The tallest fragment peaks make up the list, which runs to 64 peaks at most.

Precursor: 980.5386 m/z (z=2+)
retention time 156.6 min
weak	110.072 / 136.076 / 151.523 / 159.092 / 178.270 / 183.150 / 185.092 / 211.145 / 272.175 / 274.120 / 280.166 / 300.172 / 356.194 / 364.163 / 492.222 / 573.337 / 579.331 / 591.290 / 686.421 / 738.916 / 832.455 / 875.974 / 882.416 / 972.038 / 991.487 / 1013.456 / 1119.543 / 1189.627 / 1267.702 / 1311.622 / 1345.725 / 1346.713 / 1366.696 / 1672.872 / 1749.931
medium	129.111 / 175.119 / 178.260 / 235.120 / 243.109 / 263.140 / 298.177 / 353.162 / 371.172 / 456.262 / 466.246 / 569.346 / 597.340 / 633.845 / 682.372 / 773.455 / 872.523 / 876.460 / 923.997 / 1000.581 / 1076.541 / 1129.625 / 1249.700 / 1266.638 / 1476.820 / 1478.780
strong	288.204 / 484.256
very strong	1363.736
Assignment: IPSWLPHEQVSLGLDLR
How sure: 60%
Runners-up: LPSWLPHEQVSLGLDLR - 35%
The I/L forms fit the peaks equally well.
Observed mass: 1959.063 Da
Matched peaks for the first candidate:
110.072 → imm. H
159.092 → imm. W
175.119 → y1
183.150 → a2
185.092 → internal PS
211.145 → b2
235.120 → internal PH
274.120 → internal SW
280.166 → b3-H2O
288.204 → y2
298.177 → b3
300.172 → internal WL
353.162 → internal PSW-H2O
364.163 → internal PHE
371.172 → internal PSW
456.262 → a4
466.246 → b4-H2O
484.256 → b4
492.222 → internal PHEQ
569.346 → a5
573.337 → y5
579.331 → b5-H2O
591.290 → internal PHEQV
597.340 → b5
633.845 → y11^2
682.372 → y12^2
686.421 → y6
738.916 → y13^2
773.455 → y7
872.523 → y8
923.997 → y16^2
1000.581 → y9
1129.625 → y10
1345.725 → y12-H2O
1346.713 → y12-NH3
1363.736 → y12
1476.820 → y13
1672.872 → b15
1749.931 → y15
Looks chimeric with: NQLQIVFQDPYGSLSPR (2+, m/z 981.51): b2 243.109, y2 272.175, b3 356.194, y8 876.460, y9 991.487, y10 1119.543

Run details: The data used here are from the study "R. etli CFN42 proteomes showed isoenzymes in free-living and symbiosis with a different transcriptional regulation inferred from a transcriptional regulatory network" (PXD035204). The sample was obtained from Rhizobium etli CFN 42. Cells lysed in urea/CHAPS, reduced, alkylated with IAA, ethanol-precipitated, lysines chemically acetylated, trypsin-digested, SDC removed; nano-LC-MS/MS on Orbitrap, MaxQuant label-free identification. Recorded for this sample: strain: CFN42; material: free-living cells; setting: free-living culture; time: 6 h growth; medium: minimal medium with ammonium chloride and succinate. Peptides were produced with trypsin as the protease. The fragmentation method was HCD, and the measurements were made on LTQ.